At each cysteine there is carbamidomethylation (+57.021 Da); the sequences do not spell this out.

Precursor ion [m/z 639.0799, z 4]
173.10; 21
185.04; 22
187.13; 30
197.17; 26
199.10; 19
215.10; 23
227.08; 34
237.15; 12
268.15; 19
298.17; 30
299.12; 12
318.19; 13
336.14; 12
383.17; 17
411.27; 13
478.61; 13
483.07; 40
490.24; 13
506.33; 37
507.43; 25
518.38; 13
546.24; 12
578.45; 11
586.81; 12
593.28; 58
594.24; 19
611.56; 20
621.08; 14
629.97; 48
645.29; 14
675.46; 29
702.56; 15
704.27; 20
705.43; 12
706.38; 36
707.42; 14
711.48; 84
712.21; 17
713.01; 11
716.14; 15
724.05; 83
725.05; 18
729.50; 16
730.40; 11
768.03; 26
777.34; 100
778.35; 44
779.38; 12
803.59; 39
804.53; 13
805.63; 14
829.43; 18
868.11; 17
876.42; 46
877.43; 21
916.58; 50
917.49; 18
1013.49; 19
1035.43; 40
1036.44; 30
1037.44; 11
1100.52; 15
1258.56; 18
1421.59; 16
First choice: LTAYTATPEAIYGTSHVAISPSHR[+10.0083] [almost certain]
Elemental formula: C107[13C]6H175N27[15N]4O36; Theoretical neutral mass: 2552.2899 Da; Mass error: +0.2 ppm; Bonds covered: 16 of 23; Protein: Leucine--tRNA ligase, mitochondrial (LARS2, Q15031); Protein positions: 296-319
Peak identities:
y1: 185.04
a2: 187.13
b2-H2O: 197.17
b2: 215.10
b3-H2O: 268.15
y4: 506.33
y5: 593.28
y5 13C: 594.24
y17+++: 611.56
y12++: 629.97
y18+++: 645.29
y20+++ or y13-H2O++: 702.56
b7-H2O: 704.27
b7-H2O 13C: 705.43
y6: 706.38
y6 13C: 707.42
y13++: 711.48
y14++: 768.03
y7: 777.34
y7 13C: 778.35
y15++: 803.59
y16++: 868.11
y8: 876.42
y8 13C: 877.43
y17++: 916.58
y9: 1013.49
y10: 1100.52
y12: 1258.56
y13: 1421.59

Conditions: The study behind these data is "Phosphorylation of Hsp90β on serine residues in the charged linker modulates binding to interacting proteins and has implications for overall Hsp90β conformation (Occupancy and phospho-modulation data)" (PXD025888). Organism(s): Homo sapiens. Instrument | Orbitrap Fusion. Fragment masses are of low resolution, good to about 0.5 m/z.